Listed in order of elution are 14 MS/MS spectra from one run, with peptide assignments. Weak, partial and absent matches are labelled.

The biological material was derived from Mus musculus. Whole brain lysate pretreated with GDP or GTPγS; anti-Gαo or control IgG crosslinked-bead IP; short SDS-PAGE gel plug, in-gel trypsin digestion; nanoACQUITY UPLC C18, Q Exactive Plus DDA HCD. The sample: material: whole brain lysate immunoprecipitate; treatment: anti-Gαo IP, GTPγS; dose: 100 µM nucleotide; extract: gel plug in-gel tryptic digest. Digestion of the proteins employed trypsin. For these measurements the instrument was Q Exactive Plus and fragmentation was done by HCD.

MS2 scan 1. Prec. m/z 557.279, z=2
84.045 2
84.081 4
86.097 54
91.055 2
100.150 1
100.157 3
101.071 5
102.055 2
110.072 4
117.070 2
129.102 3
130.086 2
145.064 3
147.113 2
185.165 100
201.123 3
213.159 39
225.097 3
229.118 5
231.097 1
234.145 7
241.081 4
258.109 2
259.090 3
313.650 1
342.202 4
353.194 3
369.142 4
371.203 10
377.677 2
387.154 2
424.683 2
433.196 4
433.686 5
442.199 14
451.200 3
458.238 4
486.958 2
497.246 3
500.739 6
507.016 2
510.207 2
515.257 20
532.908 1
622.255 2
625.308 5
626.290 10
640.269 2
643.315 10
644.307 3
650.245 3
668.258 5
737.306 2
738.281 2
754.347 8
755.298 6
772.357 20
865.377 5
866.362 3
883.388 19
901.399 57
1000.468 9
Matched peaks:
84.045  E-H2O immonium
84.081  K-NH3 immonium
86.097  L/I immonium
101.071  Q immonium
102.055  E immonium
110.072  H immonium
129.102  y1-H2O
130.086  y1-NH3
147.113  y1
185.165  a2
201.123  int VQ[Deamidated]-CO
213.159  b2
225.097  int SH
229.118  int VQ[Deamidated]
231.097  int Q[Deamidated]E-CO
234.145  y2
241.081  int Q[Deamidated]E-H2O
258.109  int EQ
259.090  int Q[Deamidated]E
313.650  y6-NH3++
342.202  b3
353.194  y3-H2O
371.203  y3
377.677  y7-H2O++
442.199  y8-H2O++
451.200  y8++
458.238  y4
497.246  y5-H2O
500.739  y9++
515.257  y5
625.308  y6-H2O
626.290  y6-NH3
643.315  y6
754.347  y7-H2O
772.357  y7
883.388  y8-H2O
901.399  y8
1000.468  y9
Call: LVQ[Deamidated]EQGSHSK [0.99]
Explained intensity: 87%

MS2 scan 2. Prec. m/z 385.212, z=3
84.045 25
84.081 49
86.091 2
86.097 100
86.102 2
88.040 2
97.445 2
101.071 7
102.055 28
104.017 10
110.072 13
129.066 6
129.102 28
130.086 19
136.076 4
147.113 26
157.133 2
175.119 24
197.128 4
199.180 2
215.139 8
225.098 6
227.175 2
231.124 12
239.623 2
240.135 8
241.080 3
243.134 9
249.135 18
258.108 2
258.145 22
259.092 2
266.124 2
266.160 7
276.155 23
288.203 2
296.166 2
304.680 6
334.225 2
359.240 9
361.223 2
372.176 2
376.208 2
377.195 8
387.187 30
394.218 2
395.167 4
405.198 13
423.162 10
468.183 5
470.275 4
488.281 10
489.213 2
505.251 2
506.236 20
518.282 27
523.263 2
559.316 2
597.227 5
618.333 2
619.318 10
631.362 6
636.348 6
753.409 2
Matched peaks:
84.045  E-H2O immonium
84.081  K-NH3 immonium
86.097  L/I immonium
101.071  Q immonium
102.055  E immonium
110.072  H immonium
129.102  y1-H2O
130.086  y1-NH3
147.113  y1
199.180  int LL-CO
215.139  int Q[Deamidated]L-CO
227.175  int LL
241.080  int EE-H2O
243.134  int Q[Deamidated]L
249.135  b2-NH3
258.108  int QQ[Deamidated]
258.145  y2-H2O
259.092  int EE
266.124  int HQ
266.160  b2
276.155  y2
372.176  int LEE
376.208  b3-H2O
377.195  b3-NH3
387.187  y3-H2O
394.218  b3
395.167  int HQQ[Deamidated]
405.198  y3
505.251  b4-H2O
506.236  b4-NH3
518.282  y4
523.263  b4
618.333  b5-H2O
619.318  b5-NH3
631.362  y5
636.348  b5
Call: KHQQ[Deamidated]LLEEK [0.95]
Explained intensity: 78%

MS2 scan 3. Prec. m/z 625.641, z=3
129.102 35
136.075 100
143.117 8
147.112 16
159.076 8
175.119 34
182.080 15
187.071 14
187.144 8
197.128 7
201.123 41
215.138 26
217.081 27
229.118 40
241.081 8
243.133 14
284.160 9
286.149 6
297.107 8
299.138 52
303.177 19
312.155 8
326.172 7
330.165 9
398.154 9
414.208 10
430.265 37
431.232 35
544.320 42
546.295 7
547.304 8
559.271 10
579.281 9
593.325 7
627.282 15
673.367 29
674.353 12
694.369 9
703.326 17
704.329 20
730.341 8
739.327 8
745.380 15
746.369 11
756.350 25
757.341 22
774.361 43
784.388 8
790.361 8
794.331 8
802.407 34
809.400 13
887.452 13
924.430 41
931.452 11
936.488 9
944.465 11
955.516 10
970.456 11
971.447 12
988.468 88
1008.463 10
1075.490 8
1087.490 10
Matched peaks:
175.119  y1
286.149  y2-NH3
303.177  y2
414.208  y3-NH3
431.232  y3
544.320  y4
559.271  b5
673.367  y5
746.369  a7
756.350  b7-H2O
757.341  b7-NH3
774.361  b7
784.388  y6-H2O
802.407  y6
887.452  b8
931.452  y7
944.465  b9
970.456  y8-H2O
971.447  y8-NH3
988.468  y8
Call: KLSDDNTIGQ[Deamidated]EEIQQR [0.99]
Explained intensity: 38%

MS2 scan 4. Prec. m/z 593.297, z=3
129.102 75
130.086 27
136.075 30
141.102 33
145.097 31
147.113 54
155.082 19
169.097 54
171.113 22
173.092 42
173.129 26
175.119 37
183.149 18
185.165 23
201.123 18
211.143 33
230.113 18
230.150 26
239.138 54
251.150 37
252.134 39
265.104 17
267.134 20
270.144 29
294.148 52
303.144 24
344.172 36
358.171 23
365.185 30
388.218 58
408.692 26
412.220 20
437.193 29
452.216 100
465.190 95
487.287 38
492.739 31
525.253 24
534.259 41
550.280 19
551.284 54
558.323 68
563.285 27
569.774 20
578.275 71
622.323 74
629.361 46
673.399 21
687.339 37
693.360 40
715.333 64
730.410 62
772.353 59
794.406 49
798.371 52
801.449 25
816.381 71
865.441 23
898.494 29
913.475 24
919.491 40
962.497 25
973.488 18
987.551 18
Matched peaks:
129.102  y1-H2O
130.086  y1-NH3
141.102  int PA-CO
145.097  int AT-CO
147.113  y1
155.082  int AT-H2O
169.097  int PA
171.113  int AV
173.092  int AT
230.150  y2-CH4SO
251.150  int IH
252.134  int TPA-H2O
270.144  int TPA
294.148  y2
358.171  b6++
365.185  y3
388.218  y4-CH4SO
408.692  b7++
412.220  int PATAA
437.193  a4
452.216  y4
465.190  b4
487.287  y5-CH4SO
492.739  b9++
534.259  y5-NH3
550.280  a5
551.284  y5
558.323  y6-CH4SO
569.774  b11-H2O++
578.275  b5
622.323  y6
629.361  y7-CH4SO
687.339  a6
693.360  y7
715.333  b6
730.410  y8-CH4SO
794.406  y8
798.371  b7-H2O
801.449  y9-CH4SO
816.381  b7
865.441  y9
898.494  y10-CH4SO
962.497  y10
Call: C[Pyro-carbamidomethyl]AIHLHTPATAAVSAM[Oxidation]K [0.70]

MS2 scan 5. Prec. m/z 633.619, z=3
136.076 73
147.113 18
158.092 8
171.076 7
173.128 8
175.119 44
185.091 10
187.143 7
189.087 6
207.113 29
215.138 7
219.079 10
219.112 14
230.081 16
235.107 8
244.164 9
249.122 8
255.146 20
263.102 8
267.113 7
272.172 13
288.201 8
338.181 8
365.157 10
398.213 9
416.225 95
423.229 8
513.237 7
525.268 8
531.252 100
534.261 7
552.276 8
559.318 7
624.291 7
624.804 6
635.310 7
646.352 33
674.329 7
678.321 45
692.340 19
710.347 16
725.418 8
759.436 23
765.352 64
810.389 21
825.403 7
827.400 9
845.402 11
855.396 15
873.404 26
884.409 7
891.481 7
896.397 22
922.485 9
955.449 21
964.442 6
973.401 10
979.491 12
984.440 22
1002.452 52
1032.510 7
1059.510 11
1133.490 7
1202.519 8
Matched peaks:
136.076  Y immonium
158.092  y1-NH3
175.119  y1
185.091  int SP
207.113  int SF-CO
219.079  int MS
235.107  int SF
255.146  y2-NH3
263.102  int FN[Deamidated]
272.172  y2
398.213  y4-H2O
416.225  y4
513.237  y5-H2O
531.252  y5
552.276  b5
635.310  b6-H2O
678.321  y6
692.340  b7-H2O
710.347  b7
765.352  y7
855.396  b8-H2O
873.404  b8
896.397  y8
984.440  b9-H2O
1002.452  b9
1133.490  b10
1202.519  b11-H2O
Call: EALHTTGYEMSFN[Deamidated]GSPR as its M+1 isotope [0.90]
Explained intensity: 66%

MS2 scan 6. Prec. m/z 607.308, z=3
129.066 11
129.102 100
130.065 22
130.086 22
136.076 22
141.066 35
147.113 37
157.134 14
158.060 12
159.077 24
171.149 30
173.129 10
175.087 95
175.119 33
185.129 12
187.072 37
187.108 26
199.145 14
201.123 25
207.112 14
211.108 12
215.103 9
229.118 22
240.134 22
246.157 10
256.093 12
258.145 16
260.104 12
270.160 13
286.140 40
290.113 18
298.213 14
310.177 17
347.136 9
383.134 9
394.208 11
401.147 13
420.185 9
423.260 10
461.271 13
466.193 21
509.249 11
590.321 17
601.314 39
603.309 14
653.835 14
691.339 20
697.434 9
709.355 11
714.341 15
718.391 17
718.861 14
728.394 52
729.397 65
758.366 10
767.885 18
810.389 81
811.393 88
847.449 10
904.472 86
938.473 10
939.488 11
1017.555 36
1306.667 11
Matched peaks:
129.102  y1-H2O
130.086  y1-NH3
147.113  y1
159.077  a2
187.072  b2
258.145  a3
286.140  b3
461.271  y4
653.835  y11++
709.355  y12-H2O++
767.885  y13++
847.449  y7
904.472  y8
1017.555  y9
1306.667  y11
Call: ADVVESW[Oxidation]IGEKENSLK [0.75]

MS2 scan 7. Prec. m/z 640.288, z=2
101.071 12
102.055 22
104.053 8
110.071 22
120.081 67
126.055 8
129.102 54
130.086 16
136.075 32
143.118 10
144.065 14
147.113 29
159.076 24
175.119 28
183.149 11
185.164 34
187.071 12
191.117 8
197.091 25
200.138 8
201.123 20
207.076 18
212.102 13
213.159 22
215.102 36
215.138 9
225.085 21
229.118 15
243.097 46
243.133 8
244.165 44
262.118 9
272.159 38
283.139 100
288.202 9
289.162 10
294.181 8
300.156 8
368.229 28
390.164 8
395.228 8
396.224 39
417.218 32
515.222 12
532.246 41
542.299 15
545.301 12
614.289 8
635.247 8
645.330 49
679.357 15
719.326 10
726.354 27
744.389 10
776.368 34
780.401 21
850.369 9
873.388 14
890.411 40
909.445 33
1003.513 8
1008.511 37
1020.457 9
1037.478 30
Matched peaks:
101.071  Q immonium
102.055  E immonium
104.053  M immonium
120.081  F immonium
144.065  a1
175.119  y1
215.102  a2
225.085  b2-H2O
243.097  b2
289.162  y2
390.164  b3
417.218  y3
515.222  y4-NH3
532.246  y4
635.247  b5
645.330  y5
776.368  y6
873.388  y7-NH3
890.411  y7
1020.457  y8-NH3
1037.478  y8
Call: [Acetyl]-EAFNMIDQNR [0.80]

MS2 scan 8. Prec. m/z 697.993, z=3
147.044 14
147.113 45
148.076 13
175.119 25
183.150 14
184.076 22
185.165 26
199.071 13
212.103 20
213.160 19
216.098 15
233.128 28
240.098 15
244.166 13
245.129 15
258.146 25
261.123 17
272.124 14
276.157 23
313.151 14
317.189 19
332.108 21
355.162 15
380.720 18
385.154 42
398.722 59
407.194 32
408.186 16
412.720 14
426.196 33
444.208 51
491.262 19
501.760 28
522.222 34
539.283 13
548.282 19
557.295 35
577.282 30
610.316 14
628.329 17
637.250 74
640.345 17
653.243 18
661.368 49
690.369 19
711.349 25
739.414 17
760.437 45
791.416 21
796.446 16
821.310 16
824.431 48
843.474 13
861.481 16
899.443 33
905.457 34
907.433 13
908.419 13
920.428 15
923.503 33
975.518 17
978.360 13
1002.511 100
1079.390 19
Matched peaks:
147.113  y1
258.146  y2-H2O
272.124  b2
276.157  y2
313.151  int PNT
332.108  int SED
355.162  b3-H2O
426.196  b4-H2O
444.208  b4
501.760  y9++
539.283  b5-H2O
557.295  b5
577.282  y5
610.316  b6-H2O
628.329  b6
690.369  y6
791.416  y7
905.457  y8
1002.511  y9
Call: [Acetyl]-TQTAIASEDMPNTLTEAEK [0.85]
Explained intensity: 34%

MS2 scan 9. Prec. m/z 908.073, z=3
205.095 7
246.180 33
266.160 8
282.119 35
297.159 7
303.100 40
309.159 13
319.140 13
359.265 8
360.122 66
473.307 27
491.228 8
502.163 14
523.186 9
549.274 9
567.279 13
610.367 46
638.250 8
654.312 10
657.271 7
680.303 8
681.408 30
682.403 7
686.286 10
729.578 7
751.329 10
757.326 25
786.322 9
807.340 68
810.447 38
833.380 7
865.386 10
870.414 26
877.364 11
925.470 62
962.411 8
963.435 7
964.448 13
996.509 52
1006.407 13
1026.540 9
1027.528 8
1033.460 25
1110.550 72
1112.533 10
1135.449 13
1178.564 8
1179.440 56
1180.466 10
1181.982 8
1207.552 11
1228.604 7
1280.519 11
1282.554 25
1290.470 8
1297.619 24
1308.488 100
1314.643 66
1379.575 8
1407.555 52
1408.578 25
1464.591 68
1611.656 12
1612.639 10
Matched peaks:
246.180  y2
319.140  int GFN
359.265  y3
473.307  y4
502.163  int PC[Carbamidomethyl]DE
610.367  y5
681.408  y6
810.447  y7
925.470  y8
996.509  y9
1110.550  y10
1297.619  y12-NH3
1314.643  y12
1408.578  b11
1612.639  b13
Call: [Carbamyl]-MEGYQRPC[Carbamidomethyl]DEVGFNADEAHNIVK [0.70]

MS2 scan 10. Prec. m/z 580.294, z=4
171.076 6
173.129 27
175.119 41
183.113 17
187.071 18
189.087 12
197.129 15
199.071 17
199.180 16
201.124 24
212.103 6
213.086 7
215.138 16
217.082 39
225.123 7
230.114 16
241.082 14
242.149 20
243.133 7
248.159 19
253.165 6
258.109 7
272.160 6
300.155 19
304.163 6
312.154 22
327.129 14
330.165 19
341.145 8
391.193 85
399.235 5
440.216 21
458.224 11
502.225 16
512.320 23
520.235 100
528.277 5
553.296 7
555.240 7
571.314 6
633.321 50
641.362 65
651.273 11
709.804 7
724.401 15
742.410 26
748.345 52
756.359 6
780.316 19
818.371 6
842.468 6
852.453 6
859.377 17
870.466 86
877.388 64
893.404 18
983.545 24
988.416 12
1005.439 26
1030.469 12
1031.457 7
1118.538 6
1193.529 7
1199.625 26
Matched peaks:
173.129  int IS-CO
175.119  y1
183.113  int IS-H2O
189.087  int SE-CO
199.071  int SE-H2O
201.124  int IS
212.103  int TQ-H2O
215.138  int EL-CO
217.082  int SE
225.123  int EL-H2O
230.114  int TQ
242.149  int QI
243.133  int EL
253.165  b2-NH3
258.109  int QE
304.163  y2
312.154  int ISE-H2O
330.165  int ISE
391.193  y3
399.235  b3
458.224  int QISE
502.225  y4-H2O
512.320  b4
520.235  y4
528.277  int RELE
633.321  y5
641.362  b5
724.401  b6-H2O
742.410  b6
748.345  y6
842.468  a7
852.453  b7-H2O
859.377  y7-H2O
870.466  b7
877.388  y7
983.545  b8
988.416  y8-NH3
1005.439  y8
1118.538  y9
1199.625  b10
Call: IRELETQISELQEDLESER as its M+1 isotope [0.99]
Explained intensity: 79%

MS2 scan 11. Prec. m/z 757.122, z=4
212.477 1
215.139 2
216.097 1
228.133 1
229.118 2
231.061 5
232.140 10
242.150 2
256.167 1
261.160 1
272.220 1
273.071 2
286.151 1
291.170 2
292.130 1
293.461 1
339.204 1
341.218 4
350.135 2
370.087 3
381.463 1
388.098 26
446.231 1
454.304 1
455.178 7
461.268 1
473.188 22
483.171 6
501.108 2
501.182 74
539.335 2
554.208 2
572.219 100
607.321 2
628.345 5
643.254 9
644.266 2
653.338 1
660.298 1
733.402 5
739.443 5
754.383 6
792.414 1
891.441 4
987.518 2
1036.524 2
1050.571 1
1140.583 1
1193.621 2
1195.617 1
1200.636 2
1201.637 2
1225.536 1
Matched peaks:
232.140  y2
292.130  b3
446.231  y7++
607.321  y5
733.402  y13++
754.383  y6
891.441  y7
987.518  y8-NH3
1140.583  y20-NH3++
1200.636  y10
1201.637  y10 isotope
Call: AGYGEYSEDVHLHTPPAPVLHFFLDGR as its M+1 isotope [0.90]
Explained intensity: 11%

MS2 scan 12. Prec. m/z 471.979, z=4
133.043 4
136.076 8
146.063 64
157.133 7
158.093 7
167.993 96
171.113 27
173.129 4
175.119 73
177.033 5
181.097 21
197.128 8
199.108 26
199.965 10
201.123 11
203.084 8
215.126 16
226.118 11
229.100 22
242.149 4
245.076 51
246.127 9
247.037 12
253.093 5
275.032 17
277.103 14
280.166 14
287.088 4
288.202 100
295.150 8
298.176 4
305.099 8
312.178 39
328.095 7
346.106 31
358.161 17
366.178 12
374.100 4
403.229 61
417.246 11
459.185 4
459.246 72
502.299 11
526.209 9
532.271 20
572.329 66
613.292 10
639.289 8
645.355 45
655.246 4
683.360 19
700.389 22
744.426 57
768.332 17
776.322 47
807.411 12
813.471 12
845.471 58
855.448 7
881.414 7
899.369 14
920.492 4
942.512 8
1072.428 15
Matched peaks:
133.043  C(cam) immonium
146.063  a1
158.093  y1-NH3
175.119  y1
277.103  a2
287.088  b2-H2O
295.150  y2-NH3
305.099  b2
312.178  y2
366.178  int LDH
459.246  y3
502.299  int LQLF
526.209  int LDHC[Carbamidomethyl]
572.329  y4
683.360  y5-NH3
700.389  y5
813.471  y6
942.512  y7
1072.428  b8
Call: [Acetyl]-MMLDHC[Carbamidomethyl]LELQLFHR [0.85]
Explained intensity: 33%

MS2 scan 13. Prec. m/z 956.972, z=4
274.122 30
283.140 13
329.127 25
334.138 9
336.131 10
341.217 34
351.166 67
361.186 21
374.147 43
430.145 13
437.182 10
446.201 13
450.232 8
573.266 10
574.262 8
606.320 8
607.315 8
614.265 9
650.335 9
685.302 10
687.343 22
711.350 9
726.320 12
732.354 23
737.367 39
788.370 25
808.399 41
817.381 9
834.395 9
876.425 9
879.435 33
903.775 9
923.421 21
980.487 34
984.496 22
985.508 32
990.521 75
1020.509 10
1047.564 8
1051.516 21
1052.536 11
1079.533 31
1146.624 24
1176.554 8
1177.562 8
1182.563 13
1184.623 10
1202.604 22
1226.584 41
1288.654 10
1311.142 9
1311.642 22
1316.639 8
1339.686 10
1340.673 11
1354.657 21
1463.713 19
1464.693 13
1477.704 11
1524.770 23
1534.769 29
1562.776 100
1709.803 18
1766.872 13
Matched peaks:
374.147  b3
606.320  y5
650.335  y12++
980.487  b18-H2O++
1047.564  y10
1176.554  y21++
1184.623  y11
1202.604  b10
1766.872  b16-NH3
Call: NVC[Carbamidomethyl]LWDTLISPGNSLIHGFTC[Carbamidomethyl]HDHGATVLQYAPK as its M+3 isotope [0.50]; NVC[Carbamidomethyl]LWDTLISPGN[Deamidated]SLIHGFTC[Carbamidomethyl]HDHGATVLQYAPK as its M+2 isotope [0.10]
The 1 Da shift has two readings: isotope or deamidation.

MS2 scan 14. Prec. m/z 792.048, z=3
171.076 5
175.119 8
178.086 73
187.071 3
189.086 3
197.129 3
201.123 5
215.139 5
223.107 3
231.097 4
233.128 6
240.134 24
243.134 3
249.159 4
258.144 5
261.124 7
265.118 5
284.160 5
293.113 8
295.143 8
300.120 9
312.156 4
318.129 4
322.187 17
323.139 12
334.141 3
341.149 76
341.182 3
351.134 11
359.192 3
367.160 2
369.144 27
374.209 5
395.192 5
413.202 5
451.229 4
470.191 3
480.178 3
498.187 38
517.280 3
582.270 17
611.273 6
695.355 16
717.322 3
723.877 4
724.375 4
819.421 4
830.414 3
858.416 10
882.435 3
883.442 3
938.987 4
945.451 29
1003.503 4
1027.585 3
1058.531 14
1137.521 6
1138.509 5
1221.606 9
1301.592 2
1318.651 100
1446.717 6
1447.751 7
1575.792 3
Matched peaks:
171.076  int ST-H2O
175.119  y1
178.086  a1
189.086  int ST
201.123  int IS
215.139  int EI-CO
231.097  int TE
233.128  int PY-CO
240.134  int EK-H2O
243.134  int EI
258.144  int EK
261.124  int PY
265.118  int YE-CO
293.113  int YE
300.120  int STE-H2O
318.129  int STE
322.187  y2
341.149  a2
341.182  int TEK-H2O
351.134  b2-H2O
359.192  int TEK
369.144  b2
374.209  int PYL
451.229  y3
470.191  a3
480.178  b3-H2O
498.187  b3
582.270  y4
611.273  b4
695.355  y5
723.877  y11++
724.375  y11++ isotope
830.414  y13-NH3++
858.416  y6
882.435  y14++
938.987  y15++
945.451  y7
1003.503  y16++
1058.531  y8
1221.606  y9
1318.651  y10
1575.792  y12
Call: [Acetyl]-YYEISTEKPYLSYLMEFR [0.85]
Explained intensity: 86%